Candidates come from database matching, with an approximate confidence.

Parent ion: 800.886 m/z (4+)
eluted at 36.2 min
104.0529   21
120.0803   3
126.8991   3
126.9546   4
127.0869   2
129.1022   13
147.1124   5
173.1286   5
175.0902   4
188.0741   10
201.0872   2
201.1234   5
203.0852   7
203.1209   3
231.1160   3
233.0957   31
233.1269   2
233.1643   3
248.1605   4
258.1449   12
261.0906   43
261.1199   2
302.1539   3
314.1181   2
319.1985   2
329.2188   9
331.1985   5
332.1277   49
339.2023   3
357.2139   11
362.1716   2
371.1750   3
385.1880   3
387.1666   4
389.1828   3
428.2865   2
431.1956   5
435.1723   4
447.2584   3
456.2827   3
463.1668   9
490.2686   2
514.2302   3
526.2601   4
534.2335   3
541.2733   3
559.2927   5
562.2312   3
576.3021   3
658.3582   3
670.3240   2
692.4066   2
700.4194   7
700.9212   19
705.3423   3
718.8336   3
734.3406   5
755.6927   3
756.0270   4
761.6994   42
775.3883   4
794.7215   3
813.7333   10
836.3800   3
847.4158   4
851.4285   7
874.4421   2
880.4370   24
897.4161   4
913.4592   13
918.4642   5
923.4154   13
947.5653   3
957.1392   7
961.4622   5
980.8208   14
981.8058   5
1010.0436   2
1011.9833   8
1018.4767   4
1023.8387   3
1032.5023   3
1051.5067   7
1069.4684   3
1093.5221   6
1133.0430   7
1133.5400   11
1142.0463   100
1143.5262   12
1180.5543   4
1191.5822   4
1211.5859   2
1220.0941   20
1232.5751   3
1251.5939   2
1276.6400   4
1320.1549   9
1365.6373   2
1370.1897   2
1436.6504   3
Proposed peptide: MEAMVSLGVPYTKEDIANAEKSMEEQATK (firm)
Share of listed intensity explained: 80% | Bond coverage: 27 of 28 | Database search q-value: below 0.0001 | Protein's organism: Cellulophaga lytica
Marked peaks: y1 at 147.1124 | y2 at 248.1605 | y3 at 319.1985 | y4 at 447.2584 | y5 at 576.3021 | y6 at 705.3423 | y7 at 836.3800 | y8 at 923.4154 | y9 at 1051.5067 | y9 2+ at 526.2601 | y10 at 1180.5543 | y11 at 1251.5939 | y12 at 1365.6373 | y13 at 1436.6504 | y13 2+ at 718.8336 | y14 2+ at 775.3883 | y16 2+ at 897.4161 | y17 2+ at 961.4622 | y18 2+ at 1011.9833 | y19 2+ at 1093.5221 | y20 2+ at 1142.0463 | y20 3+ at 761.6994 | y21 2+ at 1191.5822 | y21 3+ at 794.7215 | y22 2+ at 1220.0941 | y22 3+ at 813.7333 | y23 2+ at 1276.6400 | y23 3+ at 851.4285 | y24 2+ at 1320.1549 | y24 3+ at 880.4370 | y25 3+ at 913.4592 | y26 3+ at 957.1392 | y27 3+ at 980.8208 | y28 3+ at 1023.8387 | b2 at 261.0906 | b3 at 332.1277 | b4 at 463.1668 | b5 at 562.2312 | b17 2+ at 918.4642 | y1-H2O at 129.1022 | y20-H2O 2+ at 1133.0430 | y20-NH3 2+ at 1133.5400 | y22-NH3 2+ at 1211.5859 | b3-H2O at 314.1181 | a2 at 233.0957 | a4 at 435.1723 | int. SL-CO at 173.1286 | int. AM-CO at 175.0902 | int. EA at 201.0872 | int. SL at 201.1234 | int. AM at 203.0852 | int. MV-CO at 203.1209 | int. MV at 231.1160 | int. KE at 258.1449 | int. AMV at 302.1539 | int. VSLG at 357.2139 | int. PYT at 362.1716 | int. EAMV at 431.1956 | int. PYTK at 490.2686 | int. PYTKED at 734.3406 | imm. M at 104.0529

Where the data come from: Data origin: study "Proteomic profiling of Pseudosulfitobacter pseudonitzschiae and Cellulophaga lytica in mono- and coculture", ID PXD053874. Species in the dataset: Cellulophaga lytica and Pseudosulfitobacter pseudonitzschiae. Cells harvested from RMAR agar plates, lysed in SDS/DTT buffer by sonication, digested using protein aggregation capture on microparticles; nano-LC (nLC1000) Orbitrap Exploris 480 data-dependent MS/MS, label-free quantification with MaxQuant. Experimental condition: material: cells from agar colonies; medium: RMAR agar (1.2% agar). Digestion protease: trypsin. Instrument: Orbitrap Exploris 480 (fragmentation by HCD).